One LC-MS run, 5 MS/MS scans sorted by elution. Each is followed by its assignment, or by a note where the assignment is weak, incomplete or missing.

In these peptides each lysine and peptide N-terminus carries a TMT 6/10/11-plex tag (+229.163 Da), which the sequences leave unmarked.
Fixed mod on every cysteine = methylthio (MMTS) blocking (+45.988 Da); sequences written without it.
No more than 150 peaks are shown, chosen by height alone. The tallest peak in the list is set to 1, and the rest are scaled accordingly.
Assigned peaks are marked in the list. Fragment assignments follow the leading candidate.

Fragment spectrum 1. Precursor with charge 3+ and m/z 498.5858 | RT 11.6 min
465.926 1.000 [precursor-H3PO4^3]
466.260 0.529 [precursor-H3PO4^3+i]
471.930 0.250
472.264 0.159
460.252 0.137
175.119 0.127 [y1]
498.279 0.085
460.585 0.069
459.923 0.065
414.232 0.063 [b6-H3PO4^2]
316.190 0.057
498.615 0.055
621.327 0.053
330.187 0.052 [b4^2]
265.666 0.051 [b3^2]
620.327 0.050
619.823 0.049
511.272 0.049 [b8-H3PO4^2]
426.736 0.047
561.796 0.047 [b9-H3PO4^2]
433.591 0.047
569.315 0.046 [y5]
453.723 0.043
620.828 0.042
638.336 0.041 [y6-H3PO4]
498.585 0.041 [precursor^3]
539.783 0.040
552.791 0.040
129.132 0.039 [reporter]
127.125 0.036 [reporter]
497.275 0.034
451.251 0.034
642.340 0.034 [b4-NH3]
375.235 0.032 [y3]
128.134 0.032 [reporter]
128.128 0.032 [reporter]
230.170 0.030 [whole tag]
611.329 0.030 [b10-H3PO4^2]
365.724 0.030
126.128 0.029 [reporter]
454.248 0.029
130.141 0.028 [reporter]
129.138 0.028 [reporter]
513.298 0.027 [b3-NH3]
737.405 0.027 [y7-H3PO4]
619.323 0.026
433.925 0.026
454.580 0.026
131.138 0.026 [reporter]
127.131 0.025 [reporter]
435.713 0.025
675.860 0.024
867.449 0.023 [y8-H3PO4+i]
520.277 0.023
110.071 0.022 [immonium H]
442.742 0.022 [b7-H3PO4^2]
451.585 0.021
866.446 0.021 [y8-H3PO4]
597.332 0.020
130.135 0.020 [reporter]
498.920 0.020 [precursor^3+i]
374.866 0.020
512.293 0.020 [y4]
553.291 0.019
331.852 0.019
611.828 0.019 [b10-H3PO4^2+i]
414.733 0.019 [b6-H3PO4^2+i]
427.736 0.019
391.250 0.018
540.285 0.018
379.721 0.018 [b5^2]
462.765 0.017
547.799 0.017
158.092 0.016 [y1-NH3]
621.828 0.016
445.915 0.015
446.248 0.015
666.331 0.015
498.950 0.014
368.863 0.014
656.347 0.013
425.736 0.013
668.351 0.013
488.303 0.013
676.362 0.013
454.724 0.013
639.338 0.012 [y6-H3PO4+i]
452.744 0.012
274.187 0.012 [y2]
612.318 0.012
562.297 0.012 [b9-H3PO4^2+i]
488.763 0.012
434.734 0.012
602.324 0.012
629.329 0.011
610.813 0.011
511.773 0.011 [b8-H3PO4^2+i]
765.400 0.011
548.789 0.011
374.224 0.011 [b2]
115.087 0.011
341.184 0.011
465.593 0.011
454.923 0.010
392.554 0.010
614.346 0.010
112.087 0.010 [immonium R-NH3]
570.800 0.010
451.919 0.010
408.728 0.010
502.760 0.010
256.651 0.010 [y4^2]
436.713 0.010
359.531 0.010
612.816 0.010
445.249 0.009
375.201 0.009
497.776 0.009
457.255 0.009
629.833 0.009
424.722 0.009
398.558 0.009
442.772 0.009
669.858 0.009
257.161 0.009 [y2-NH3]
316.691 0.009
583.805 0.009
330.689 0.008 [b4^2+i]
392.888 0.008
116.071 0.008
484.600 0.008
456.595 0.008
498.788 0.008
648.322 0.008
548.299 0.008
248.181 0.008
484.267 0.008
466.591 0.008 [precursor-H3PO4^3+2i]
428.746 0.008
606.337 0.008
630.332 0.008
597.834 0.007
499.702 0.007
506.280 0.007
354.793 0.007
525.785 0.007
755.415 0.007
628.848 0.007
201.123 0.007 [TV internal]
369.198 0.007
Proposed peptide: SGREVS[Phospho]GHTVR 99%

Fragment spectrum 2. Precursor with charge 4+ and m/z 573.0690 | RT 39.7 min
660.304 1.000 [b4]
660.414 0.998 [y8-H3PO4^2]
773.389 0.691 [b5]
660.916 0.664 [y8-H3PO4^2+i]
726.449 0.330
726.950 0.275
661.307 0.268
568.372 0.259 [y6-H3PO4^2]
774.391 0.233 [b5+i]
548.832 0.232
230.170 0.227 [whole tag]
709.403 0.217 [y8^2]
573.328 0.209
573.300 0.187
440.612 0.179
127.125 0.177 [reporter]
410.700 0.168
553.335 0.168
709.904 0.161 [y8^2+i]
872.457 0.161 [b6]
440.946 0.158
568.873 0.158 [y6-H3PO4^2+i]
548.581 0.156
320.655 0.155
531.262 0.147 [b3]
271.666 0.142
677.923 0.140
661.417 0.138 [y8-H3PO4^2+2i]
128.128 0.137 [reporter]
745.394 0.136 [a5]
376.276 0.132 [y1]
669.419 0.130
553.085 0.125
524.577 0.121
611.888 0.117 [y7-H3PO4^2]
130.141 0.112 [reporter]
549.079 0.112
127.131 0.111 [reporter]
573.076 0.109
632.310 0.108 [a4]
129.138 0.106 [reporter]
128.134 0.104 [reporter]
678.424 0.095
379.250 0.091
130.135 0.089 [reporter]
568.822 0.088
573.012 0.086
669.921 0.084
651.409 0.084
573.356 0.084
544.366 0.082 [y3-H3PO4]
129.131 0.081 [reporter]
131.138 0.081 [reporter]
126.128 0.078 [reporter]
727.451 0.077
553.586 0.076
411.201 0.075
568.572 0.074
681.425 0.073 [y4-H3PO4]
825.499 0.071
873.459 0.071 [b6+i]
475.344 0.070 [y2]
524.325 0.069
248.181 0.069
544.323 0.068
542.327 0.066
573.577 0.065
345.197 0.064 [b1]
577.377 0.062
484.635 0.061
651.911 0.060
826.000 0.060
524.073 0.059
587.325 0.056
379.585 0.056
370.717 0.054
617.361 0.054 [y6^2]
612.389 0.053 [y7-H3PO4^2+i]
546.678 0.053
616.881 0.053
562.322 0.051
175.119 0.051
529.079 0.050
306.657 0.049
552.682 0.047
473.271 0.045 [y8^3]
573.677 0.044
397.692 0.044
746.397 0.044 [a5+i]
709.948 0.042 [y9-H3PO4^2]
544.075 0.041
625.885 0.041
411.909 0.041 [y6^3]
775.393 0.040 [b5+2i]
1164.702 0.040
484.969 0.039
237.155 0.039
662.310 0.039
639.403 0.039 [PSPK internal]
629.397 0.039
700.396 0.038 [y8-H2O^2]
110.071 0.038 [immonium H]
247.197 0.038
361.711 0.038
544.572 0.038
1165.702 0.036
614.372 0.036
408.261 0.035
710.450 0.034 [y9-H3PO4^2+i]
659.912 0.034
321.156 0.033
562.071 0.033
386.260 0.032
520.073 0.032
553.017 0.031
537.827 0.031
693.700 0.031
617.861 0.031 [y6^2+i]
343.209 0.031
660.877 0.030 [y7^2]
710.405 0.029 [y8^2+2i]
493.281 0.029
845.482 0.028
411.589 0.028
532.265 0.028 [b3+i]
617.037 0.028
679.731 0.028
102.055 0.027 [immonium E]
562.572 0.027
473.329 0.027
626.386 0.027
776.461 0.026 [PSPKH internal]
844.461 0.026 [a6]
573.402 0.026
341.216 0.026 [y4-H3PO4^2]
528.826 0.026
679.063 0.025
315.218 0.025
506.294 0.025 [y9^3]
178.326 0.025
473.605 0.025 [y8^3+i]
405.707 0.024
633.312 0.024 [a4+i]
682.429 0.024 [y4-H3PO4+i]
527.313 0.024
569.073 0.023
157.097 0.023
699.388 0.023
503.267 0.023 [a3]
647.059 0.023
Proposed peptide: DGEEIVPSPKHS[Phospho]VK 99%

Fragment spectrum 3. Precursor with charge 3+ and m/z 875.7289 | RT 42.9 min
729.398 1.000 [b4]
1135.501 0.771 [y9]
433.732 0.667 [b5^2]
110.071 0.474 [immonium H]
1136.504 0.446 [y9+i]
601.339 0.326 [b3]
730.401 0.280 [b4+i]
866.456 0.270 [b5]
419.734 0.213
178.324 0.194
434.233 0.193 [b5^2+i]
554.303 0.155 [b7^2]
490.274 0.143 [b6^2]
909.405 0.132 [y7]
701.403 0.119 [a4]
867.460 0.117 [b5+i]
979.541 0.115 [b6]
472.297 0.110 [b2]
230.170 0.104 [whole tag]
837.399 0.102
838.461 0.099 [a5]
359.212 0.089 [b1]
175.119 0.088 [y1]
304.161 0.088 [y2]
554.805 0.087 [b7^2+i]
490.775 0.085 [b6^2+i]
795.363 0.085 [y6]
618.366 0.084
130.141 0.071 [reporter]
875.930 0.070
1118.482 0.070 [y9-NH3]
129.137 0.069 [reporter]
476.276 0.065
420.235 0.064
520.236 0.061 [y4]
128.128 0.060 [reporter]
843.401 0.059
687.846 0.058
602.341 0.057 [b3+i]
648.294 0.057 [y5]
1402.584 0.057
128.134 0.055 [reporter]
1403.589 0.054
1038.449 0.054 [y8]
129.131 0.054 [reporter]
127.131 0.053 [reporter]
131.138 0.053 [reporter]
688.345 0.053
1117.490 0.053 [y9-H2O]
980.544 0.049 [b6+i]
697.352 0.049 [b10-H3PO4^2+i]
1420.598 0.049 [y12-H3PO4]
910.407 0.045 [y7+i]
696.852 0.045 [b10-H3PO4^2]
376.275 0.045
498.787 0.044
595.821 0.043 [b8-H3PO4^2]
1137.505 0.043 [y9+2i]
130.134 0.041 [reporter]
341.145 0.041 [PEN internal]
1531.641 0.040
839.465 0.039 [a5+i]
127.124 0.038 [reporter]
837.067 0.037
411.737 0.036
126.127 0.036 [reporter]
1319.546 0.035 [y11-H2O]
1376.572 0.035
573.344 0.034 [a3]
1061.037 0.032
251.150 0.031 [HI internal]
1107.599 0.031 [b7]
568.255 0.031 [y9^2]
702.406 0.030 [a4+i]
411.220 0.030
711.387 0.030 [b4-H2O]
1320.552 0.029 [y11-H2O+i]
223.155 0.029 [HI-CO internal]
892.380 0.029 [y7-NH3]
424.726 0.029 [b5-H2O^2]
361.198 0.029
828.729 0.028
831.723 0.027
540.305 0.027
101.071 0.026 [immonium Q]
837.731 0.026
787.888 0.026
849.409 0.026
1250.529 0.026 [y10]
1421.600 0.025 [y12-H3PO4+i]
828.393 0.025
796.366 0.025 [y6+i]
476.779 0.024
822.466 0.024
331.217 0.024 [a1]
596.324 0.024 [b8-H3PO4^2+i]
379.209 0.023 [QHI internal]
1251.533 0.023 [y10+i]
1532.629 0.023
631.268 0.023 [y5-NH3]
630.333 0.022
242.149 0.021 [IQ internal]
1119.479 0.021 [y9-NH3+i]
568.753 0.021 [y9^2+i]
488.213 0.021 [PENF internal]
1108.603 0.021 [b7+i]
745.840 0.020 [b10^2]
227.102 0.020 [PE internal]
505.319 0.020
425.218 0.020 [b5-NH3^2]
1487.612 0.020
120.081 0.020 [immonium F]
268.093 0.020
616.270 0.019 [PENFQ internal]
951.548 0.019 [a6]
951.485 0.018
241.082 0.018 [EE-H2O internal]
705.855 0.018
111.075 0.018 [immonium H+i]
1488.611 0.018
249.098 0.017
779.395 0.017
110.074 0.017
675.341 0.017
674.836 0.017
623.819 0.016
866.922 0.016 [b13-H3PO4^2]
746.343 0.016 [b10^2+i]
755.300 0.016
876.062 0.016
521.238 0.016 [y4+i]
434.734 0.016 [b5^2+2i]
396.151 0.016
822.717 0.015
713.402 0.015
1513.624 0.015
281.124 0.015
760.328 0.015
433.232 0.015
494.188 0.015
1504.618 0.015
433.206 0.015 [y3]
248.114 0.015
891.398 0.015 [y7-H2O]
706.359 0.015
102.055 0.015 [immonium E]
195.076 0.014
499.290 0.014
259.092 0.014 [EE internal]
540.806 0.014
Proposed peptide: ELEQHIQT[Phospho]SDPENFQSEER 70% or ELEQHIQTS[Phospho]DPENFQSEER 25%

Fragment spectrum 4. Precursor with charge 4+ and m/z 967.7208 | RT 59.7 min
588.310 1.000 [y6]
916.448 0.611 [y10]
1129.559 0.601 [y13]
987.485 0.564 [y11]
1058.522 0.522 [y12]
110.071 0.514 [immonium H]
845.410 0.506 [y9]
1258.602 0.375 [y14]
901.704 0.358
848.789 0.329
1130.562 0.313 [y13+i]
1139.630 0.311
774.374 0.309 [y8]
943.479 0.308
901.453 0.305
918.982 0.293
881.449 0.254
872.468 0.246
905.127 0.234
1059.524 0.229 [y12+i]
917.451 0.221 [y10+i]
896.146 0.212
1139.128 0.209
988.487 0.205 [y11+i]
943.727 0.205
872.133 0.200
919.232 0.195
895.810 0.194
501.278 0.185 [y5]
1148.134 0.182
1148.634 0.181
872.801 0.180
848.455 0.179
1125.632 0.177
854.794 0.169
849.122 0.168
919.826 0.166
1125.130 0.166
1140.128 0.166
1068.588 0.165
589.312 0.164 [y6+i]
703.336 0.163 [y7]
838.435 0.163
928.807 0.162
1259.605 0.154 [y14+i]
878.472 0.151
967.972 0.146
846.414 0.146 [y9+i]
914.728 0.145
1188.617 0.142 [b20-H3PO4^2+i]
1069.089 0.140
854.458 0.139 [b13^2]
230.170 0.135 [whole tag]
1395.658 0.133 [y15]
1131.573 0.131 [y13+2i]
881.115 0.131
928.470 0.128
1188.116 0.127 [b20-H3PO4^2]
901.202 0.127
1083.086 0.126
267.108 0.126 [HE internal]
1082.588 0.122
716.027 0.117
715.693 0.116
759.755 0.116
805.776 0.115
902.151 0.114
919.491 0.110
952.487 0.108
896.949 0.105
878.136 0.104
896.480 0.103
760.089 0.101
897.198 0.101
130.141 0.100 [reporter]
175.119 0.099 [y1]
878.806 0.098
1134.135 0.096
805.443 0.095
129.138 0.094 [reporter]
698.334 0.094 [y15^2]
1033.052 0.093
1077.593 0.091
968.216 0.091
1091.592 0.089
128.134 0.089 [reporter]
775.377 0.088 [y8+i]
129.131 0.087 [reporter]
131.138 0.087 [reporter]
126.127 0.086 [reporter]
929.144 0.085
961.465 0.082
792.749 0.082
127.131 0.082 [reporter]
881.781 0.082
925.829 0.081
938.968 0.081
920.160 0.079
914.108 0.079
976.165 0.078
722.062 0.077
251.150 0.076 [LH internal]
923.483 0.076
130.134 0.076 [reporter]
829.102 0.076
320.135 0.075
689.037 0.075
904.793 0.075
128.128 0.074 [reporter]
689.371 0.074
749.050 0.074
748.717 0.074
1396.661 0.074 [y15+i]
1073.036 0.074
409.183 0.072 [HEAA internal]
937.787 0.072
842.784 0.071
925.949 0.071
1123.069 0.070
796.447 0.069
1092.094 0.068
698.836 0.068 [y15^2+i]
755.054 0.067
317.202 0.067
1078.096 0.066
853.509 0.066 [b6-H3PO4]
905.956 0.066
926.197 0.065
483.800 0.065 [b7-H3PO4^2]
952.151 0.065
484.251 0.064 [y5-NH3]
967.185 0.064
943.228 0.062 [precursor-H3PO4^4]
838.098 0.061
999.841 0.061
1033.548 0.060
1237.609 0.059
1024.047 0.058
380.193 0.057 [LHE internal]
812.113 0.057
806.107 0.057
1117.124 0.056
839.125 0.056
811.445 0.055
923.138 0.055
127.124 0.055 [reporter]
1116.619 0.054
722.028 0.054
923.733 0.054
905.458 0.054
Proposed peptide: S[Phospho]PLRTSLASLRSEQS[Phospho]NGSVLHEAAAAAADSPAGTR 20% or S[Phospho]PLRTSLASLRSEQSNGS[Phospho]VLHEAAAAAADSPAGTR 15% or SPLRTS[Phospho]LASLRSEQS[Phospho]NGSVLHEAAAAAADSPAGTR 10% or SPLRT[Phospho]SLASLRSEQS[Phospho]NGSVLHEAAAAAADSPAGTR 10%

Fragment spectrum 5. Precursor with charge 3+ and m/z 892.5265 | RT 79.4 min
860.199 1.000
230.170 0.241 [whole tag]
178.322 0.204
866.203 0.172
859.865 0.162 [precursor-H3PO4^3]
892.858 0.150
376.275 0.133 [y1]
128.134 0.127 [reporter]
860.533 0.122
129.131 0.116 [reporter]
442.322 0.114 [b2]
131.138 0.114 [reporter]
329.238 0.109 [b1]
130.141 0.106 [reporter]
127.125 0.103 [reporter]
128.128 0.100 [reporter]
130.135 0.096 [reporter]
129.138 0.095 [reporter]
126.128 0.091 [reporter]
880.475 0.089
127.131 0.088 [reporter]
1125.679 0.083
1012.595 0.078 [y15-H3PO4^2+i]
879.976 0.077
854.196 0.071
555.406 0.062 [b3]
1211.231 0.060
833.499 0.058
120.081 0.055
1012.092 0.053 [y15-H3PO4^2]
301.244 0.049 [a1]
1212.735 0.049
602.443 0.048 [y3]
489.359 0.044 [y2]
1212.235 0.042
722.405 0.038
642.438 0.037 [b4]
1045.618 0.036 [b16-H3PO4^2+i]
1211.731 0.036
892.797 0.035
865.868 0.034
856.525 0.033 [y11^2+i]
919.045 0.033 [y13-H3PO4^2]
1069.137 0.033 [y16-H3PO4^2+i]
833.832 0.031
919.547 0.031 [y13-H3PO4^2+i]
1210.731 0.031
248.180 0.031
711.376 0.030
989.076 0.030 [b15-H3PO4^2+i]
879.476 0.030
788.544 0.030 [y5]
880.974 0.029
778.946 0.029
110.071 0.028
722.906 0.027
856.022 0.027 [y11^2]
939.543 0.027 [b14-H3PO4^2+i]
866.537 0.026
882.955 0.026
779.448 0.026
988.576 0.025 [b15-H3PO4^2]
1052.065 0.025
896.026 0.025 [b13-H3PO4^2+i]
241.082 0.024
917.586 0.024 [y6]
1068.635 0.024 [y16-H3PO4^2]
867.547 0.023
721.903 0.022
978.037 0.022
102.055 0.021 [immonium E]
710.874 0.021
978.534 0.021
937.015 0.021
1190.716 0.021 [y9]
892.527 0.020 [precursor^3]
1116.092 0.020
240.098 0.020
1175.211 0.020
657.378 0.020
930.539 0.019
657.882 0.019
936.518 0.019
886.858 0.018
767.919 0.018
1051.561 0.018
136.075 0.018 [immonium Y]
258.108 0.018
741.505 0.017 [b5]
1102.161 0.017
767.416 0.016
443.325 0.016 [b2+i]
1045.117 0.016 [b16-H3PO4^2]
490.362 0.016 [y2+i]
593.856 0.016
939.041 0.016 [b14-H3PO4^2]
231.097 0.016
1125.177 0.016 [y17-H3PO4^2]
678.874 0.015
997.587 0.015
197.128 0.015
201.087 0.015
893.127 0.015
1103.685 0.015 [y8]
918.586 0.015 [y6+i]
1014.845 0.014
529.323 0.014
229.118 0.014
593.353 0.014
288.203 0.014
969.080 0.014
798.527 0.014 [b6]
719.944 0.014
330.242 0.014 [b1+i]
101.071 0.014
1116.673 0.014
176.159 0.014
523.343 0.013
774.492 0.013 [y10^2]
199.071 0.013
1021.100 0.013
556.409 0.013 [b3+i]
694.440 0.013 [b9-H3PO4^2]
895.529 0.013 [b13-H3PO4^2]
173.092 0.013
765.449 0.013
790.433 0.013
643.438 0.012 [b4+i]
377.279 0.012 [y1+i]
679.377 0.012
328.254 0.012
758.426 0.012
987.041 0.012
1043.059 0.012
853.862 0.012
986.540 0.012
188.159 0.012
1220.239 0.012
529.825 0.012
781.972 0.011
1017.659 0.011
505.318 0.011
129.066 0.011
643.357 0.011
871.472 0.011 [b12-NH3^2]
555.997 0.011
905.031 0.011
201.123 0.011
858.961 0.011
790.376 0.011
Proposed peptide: VLISVGS[Phospho]YKSSVESVLIK 99%

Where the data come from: Organism: Mus musculus. The study asks how the natural compound Corylin delays aging in mice, using proteome, phosphoproteome and lysine acetylome profiling of quadriceps, kidney and liver from male and female mice. Young, aged, and aged Corylin-treated mice are compared, with samples multiplexed by TMT 10-plex labeling alongside a pooled reference channel. These runs are the phosphoproteome part. The sample: strain: C57BL/6J; material: quadriceps muscle; extract: TiO2 phosphopeptide enrichment (acetyl-lysine flow-through); sex: male; mixed groups: young, aged, aged + Corylin, pooled reference. The digestion used trypsin. Note that the instrument was Orbitrap Fusion Lumos.